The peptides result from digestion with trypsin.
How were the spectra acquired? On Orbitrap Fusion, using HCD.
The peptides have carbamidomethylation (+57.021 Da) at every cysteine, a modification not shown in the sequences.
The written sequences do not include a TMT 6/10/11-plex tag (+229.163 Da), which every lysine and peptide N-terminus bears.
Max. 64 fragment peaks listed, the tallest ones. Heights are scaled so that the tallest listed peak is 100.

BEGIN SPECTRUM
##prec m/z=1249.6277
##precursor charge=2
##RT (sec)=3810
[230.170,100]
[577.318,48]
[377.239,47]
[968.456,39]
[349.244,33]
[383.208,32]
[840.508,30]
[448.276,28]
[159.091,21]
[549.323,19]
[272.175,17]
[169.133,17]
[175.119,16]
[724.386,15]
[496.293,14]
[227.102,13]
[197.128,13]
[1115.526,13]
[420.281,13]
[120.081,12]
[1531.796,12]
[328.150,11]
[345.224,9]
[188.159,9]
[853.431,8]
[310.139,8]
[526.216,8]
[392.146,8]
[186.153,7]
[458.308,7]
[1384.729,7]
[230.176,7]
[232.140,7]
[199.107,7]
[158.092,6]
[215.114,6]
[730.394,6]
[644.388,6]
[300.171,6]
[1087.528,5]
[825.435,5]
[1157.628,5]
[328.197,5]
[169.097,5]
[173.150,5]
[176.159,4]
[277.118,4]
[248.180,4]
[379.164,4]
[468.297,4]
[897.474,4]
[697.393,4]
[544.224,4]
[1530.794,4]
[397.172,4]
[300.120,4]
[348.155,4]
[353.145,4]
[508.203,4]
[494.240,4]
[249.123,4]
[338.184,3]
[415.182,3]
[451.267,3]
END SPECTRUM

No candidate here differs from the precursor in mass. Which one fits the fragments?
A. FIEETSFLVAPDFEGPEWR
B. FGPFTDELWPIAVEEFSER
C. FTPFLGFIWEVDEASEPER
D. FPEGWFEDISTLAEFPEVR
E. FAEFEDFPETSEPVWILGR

E - FAEFEDFPETSEPVWILGR. The b and y ions that match come to 2 for A, 2 for B, 2 for C, 2 for D and 15 for E.

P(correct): 0.99
Peak annotations: 175.12: y1; 232.14: y2; 345.22: y3; 458.31: y4; 644.39: y5; 840.51: y7; 1157.63: y10; 1530.79: y13; 377.24: b1; 448.28: b2; 577.32: b3; 724.39: b4; 853.43: b5; 968.46: b6; 1115.53: b7; 158.09: y1-NH3; 215.11: y2-NH3; 328.20: y3-NH3; 349.24: a1; 420.28: a2; 549.32: a3; 825.44: a5; 1087.53: a7; 169.13: PV-CO internal; 197.13: PV internal; 199.11: PE-CO internal; 227.10: PE internal; 249.12: EF-CO internal; 272.18: WI-CO internal; 277.12: EF internal; 300.17: WI internal; 310.14: PET-H2O internal; 328.15: PET internal; 348.16: AEF internal; 383.21: PVW internal; 392.15: FED internal; 415.18: PETS internal; 496.29: PVWI internal; 544.22: PETSE internal; 120.08: F immonium; 159.09: W immonium; 230.17: tag ion